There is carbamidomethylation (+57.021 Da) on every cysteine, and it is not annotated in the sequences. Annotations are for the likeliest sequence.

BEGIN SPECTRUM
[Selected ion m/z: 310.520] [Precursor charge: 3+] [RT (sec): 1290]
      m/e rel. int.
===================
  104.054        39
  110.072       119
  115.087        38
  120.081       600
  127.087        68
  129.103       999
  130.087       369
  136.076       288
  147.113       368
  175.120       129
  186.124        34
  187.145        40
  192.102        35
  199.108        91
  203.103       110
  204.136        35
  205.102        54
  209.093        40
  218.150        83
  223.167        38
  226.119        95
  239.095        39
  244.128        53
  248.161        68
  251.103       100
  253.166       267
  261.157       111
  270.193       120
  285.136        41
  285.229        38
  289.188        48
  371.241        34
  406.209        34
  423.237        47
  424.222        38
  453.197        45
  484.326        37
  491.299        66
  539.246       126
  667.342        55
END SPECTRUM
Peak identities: y(1)-H2O at 129.103; y(1)-NH3 at 130.087; y(1) at 147.113; b(2)-NH3 at 253.166; b(2) at 270.193; y(2) at 218.150; b(2)-NH3^2 at 127.087; y(3) at 289.188
Peptide candidates:
  LRLEEAAK (99%)
PTMs: none
Molecular formula: C40H72N12O13
Intensity explained: 46%
Bonds covered: 4 of 7
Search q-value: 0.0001
From protein: Helicase HerA-like C-terminal domain-containing protein (HMPREF9195_00326, A0AA87NRK9)
Residues: 469-476

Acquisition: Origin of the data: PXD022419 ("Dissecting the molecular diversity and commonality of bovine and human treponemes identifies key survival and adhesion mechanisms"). Sample conditions: material: cell pellet. The digesting enzyme was trypsin. Instrument: Q Exactive.